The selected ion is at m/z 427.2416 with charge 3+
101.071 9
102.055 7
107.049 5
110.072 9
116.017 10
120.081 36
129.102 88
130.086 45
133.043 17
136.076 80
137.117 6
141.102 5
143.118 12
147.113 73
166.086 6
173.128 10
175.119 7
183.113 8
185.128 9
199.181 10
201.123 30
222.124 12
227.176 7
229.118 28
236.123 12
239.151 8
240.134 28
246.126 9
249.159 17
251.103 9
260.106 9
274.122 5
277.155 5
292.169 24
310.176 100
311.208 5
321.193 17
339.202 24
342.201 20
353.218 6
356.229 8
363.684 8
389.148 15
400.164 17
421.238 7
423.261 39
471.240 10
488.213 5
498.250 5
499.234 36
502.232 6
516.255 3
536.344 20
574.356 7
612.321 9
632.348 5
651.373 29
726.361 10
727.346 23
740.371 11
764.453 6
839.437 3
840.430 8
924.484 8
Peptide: QKVC[Carbamidomethyl]LDIIYK
Confidence: 99%
Other possibilities: none
Chemical formula: C58H98N14O16S
Monoisotopic mass: 1278.7006 Da
Error: +1.9 ppm
Share of listed intensity explained: 79%
Protein's organism: Homo sapiens
Order not shown by the fragments: Q1-V3
Matched peaks: 310.176 y(2), 129.102 y(1)-H2O, 136.076 immonium Y, 147.113 y(1), 130.086 y(1)-NH3, 423.261 y(3), 499.234 b(4)-NH3, 120.081 b(2)-H2O++, 201.123 int LD-CO, 651.373 y(5), 229.118 int LD, 240.134 b(2)-NH3, 339.202 b(3)-NH3, 727.346 b(6)-NH3, 342.201 int LDI, 536.344 y(4), 133.043 immonium C(cam), 249.159 int IY-CO, 389.148 int C[Carbamidomethyl]LD, 199.181 int II-CO, 726.361 b(6)-H2O, 612.321 b(5)-NH3, 260.106 int VC[Carbamidomethyl], 101.071 a(1), 246.126 int C[Carbamidomethyl]L-CO, 363.684 b(6)-H2O++, 239.151 b(2)-H2O, 840.430 b(7)-NH3, 356.229 b(3), 924.484 y(7), 421.238 precursor-H2O+++, 227.176 int II, 502.232 int C[Carbamidomethyl]LDI, 764.453 y(6), 274.122 int C[Carbamidomethyl]L, 277.155 int IY, 498.250 b(4)-H2O, 839.437 b(7)-H2O, 516.255 b(4)

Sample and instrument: The sample comes from Homo sapiens. Recorded for this sample: material: formalin-fixed paraffin-embedded tumor tissue; clinical group: diffuse large B-cell lymphoma; mixed: patient tumor and super-SILAC cell line standard; extract: tryptic peptides, strong anion exchange fractionation. The digesting enzyme was trypsin. Method used for fragmentation: HCD.